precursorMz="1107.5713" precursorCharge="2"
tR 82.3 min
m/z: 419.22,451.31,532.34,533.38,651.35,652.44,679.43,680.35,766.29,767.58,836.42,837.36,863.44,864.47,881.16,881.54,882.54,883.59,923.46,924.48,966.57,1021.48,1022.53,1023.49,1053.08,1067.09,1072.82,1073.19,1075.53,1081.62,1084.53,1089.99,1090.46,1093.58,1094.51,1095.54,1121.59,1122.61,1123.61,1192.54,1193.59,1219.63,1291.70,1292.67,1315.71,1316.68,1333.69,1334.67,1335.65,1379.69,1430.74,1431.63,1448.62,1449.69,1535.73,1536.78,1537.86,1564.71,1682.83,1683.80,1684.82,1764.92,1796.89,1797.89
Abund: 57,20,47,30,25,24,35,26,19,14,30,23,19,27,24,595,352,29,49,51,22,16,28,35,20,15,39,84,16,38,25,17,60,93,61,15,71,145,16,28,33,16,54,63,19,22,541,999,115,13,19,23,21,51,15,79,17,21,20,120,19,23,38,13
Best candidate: (+304.21)-NIFSDPDVVSGQAEYLR
P(correct): 0.99
Also possible: none
PTMs: a TMTpro tag on the N-terminus; Mass error: -0.4 ppm; Share of listed intensity explained: 48%; Bond coverage: 11 of 16; Precursor neutral mass: 2213.128 Da; Stretches of unproven order: P6-D7, G11-Q12, A13-E14, Y15-R17
Explained peaks:
419.22: b1
451.31: y3
532.34: b2
651.35: y5
679.43: b3
836.42: y7
863.44: b5-H2O
864.47: b5-NH3
881.54: b5
882.54: b5 isotope
923.46: y8
1022.53: y9
1075.53: b7-H2O
1093.58: b7
1094.51: b7 isotope
1121.59: y10
1192.54: b8
1291.70: b9
1315.71: y12-H2O
1316.68: y12-NH3
1333.69: y12
1430.74: y13-H2O
1431.63: y13-NH3
1448.62: y13
1682.83: y15

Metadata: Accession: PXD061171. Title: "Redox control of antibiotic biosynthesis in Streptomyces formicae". Sampled organism(s): Streptomyces formicae. The sample: material: whole-cell biomass; medium: SFM agar; time: 5 days growth. The protease here was trypsin. These are CID spectra acquired on Orbitrap Eclipse. Fragment tolerance: 0.5 m/z.